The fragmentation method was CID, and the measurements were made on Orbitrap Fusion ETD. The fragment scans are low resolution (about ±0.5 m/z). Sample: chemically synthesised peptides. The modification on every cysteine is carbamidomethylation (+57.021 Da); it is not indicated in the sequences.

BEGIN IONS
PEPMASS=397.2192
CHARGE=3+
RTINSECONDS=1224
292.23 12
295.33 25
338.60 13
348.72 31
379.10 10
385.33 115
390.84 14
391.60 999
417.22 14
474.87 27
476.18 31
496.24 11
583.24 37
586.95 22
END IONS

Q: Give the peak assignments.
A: 583.24 y5 | 474.87 y8^2+ | 476.18 b4-H2O | 295.33 b5-H2O^2+ | 391.60 prec-H2O^3+

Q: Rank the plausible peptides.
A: QLDHISAHLR
Match confidence: very high, 99%
Runners-up: none in contention

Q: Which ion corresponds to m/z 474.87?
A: m/z 474.87, ion y8^2+, the last 8 residues (DHISAHLR), charge 2+.

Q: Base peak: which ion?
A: That peak, m/z 391.60, is prec-H2O^3+: the whole peptide after loss of water.

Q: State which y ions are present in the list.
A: y5 and y8.